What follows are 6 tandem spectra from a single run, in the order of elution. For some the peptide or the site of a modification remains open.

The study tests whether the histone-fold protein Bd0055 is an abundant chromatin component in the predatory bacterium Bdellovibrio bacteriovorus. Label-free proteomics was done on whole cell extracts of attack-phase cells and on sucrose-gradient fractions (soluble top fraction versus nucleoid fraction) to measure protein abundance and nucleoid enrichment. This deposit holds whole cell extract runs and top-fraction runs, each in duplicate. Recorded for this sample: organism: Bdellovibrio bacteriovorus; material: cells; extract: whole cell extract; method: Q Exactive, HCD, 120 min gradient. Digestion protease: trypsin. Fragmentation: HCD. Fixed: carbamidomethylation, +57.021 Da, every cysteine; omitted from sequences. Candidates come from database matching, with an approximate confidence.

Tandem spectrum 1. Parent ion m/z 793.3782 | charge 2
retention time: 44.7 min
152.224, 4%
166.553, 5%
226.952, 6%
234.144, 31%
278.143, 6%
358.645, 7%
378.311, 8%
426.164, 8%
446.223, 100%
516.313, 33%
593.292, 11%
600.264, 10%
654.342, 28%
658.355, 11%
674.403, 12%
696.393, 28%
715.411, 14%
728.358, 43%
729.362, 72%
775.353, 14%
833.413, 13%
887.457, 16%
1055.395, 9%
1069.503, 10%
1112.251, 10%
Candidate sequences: unknown
Neutral mass: 1584.742 Da

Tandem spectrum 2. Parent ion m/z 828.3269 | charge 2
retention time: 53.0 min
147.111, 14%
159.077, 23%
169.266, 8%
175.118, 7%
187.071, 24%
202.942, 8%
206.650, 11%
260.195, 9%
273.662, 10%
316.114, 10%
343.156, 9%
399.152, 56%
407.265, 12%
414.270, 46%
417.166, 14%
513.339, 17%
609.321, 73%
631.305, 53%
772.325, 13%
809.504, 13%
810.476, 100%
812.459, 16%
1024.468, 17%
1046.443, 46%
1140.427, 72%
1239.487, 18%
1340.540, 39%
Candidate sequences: unidentified
Neutral mass: 1654.639 Da

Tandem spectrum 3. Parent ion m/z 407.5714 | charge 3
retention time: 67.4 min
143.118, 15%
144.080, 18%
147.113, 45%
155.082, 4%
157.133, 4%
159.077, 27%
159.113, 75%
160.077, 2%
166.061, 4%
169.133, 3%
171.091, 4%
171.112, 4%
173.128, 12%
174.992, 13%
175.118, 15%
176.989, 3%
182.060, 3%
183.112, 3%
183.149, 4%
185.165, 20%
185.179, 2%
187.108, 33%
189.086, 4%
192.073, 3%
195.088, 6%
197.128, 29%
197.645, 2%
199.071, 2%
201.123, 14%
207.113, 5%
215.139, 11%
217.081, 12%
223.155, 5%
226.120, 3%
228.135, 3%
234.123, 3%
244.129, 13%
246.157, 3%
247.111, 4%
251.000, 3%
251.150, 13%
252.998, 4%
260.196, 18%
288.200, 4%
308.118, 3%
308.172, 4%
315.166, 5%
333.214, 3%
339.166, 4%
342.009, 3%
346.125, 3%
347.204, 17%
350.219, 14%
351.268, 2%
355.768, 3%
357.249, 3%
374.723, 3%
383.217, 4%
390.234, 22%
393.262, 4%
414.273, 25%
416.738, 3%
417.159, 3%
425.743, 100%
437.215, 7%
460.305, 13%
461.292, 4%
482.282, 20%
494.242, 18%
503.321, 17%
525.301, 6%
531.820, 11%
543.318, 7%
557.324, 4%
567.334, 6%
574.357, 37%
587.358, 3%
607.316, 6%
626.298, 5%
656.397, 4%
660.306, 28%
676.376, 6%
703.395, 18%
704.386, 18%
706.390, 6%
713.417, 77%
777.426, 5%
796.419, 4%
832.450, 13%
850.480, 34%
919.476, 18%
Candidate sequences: unknown
Neutral mass: 1219.692 Da

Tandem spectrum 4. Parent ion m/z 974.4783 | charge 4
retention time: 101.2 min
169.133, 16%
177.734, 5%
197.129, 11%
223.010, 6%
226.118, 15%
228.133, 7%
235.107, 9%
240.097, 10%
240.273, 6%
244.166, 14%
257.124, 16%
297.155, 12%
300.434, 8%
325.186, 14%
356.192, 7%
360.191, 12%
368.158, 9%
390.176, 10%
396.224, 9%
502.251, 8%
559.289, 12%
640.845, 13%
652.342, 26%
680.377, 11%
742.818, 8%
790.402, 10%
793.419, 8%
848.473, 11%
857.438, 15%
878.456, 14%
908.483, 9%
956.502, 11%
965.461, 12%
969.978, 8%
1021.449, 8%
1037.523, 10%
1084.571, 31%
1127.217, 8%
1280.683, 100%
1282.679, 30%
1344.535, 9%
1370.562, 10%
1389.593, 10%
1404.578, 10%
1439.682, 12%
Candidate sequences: not identified
Neutral mass: 3893.884 Da

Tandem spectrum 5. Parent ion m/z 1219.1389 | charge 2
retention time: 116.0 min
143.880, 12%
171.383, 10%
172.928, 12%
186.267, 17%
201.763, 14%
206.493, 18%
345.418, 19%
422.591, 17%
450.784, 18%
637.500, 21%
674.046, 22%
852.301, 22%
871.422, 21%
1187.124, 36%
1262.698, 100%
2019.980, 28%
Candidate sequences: none found
Neutral mass: 2436.263 Da

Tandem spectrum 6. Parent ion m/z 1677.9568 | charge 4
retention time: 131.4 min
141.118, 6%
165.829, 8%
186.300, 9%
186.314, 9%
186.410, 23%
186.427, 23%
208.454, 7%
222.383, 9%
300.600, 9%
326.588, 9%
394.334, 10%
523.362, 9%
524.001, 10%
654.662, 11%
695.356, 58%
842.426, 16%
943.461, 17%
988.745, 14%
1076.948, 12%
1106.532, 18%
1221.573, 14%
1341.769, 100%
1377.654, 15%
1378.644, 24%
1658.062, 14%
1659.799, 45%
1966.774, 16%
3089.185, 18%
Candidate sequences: no confident match
Neutral mass: 6707.798 Da